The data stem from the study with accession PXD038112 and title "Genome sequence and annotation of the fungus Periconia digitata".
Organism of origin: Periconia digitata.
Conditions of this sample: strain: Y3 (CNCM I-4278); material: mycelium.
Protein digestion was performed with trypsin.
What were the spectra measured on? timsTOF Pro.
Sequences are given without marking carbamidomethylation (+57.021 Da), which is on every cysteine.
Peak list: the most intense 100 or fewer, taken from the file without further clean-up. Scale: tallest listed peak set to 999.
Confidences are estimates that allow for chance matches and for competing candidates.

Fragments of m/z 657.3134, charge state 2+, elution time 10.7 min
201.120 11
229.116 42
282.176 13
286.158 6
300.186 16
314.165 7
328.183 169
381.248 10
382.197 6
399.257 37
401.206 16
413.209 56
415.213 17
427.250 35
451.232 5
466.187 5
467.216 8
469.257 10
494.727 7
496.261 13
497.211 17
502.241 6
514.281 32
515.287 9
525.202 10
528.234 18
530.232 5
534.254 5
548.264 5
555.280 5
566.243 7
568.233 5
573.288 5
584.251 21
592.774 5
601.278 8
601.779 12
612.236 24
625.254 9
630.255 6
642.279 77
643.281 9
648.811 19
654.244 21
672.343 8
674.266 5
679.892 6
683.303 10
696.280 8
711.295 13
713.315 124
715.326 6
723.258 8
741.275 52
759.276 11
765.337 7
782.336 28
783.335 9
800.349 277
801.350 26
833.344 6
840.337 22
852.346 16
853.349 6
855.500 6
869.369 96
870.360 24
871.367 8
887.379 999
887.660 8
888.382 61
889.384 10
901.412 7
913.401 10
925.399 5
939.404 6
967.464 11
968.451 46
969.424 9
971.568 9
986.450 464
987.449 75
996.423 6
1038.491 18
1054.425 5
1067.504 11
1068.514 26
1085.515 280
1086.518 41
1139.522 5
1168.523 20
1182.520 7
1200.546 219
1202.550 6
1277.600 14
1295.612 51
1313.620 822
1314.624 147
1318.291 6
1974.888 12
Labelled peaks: 201.120 (a2), 229.116 (b2), 300.186 (a3), 328.183 (b3), 399.257 (a4), 413.209 (y3), 427.250 (b4), 514.281 (b5), 515.287 (b5 13C), 528.234 (y4), 534.254 (y10-H2O^2), 584.251 (b11^2), 625.254 (y5-NH3), 642.279 (y5), 643.281 (y5 13C), 648.811 (parent-NH3^2), 672.343 (b7), 696.280 (y6-NH3), 713.315 (y6), 782.336 (y7-H2O), 783.335 (y7-H2O 13C), 800.349 (y7), 801.350 (y7 13C), 869.369 (y8-H2O), 870.360 (y8-NH3), 871.367 (y8-NH3 13C), 887.379 (y8), 888.382 (y8 13C), 889.384 (y8 13C2), 901.412 (b9), 968.451 (y9-H2O), 969.424 (y9-NH3), 986.450 (y9), 987.449 (y9 13C), 1038.491 (b10), 1067.504 (y10-H2O), 1085.515 (y10), 1086.518 (y10 13C), 1182.520 (y11-H2O), 1200.546 (y11), 1313.620 (parent), 1314.624 (parent 13C)
Leading candidate: IDVVSSANDHEK - near certain
Mods: none; Molecular formula: C54H88N16O22; Theoretical neutral mass: 1312.6259 Da; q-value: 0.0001; Protein match: Malate dehydrogenase (PDIGIT_LOCUS6296, A0A9W4XIV3); Position in protein: 292-303; Termini: one end was not made by the enzyme